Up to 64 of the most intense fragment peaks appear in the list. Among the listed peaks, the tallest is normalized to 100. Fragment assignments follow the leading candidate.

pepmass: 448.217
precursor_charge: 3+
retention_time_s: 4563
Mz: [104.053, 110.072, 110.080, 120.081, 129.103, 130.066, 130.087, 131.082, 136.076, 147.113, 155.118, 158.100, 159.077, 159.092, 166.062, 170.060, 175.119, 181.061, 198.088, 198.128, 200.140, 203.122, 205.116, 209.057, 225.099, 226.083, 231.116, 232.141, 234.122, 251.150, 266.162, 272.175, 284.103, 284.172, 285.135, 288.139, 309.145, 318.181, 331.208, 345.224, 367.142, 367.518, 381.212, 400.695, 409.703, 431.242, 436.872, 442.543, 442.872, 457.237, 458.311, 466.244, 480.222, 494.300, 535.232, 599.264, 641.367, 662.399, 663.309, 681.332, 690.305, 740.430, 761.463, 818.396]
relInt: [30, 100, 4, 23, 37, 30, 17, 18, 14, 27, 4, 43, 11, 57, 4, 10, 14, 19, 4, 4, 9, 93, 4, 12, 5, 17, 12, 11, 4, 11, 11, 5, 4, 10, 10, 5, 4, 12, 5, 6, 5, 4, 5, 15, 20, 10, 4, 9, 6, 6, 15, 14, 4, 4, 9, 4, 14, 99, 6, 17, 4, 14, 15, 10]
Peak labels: 110.072 [H immonium] | 120.081 [F immonium] | 129.103 [y1-H2O] | 130.087 [y1-NH3] | 136.076 [Y immonium] | 147.113 [y1] | 159.092 [W immonium] | 198.088 [a2] | 209.057 [b2-NH3] | 226.083 [b2] | 266.162 [y2-H2O] | 284.172 [y2] | 400.695 [y6-H2O++] | 409.703 [y6++] | 431.242 [y3] | 442.543 [parent-NH3+++] | 457.237 [y7-H2O++] | 466.244 [y7++] | 535.232 [int. HSYF] | 681.332 [y5] | 818.396 [y6]
Ranking:
#1 (pyro)-QNWLHSYFHK, probability 99%
Modified residues: cyclisation to pyroglutamate on the N-terminus | Monoisotopic mass: 1341.6255 Da | Share of listed intensity explained: 42% | From protein: Tyrosyl-DNA phosphodiesterase 1 (TDP1, Q9NUW8) | Observed mass: 1341.629 Da

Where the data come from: The biological material was derived from Homo sapiens. Recorded for this sample: treatment: SP1 motif DNA; method: label-free; digestion: trypsin and LysC. Proteins were cut into peptides with trypsin. Precursor fragmentation: HCD.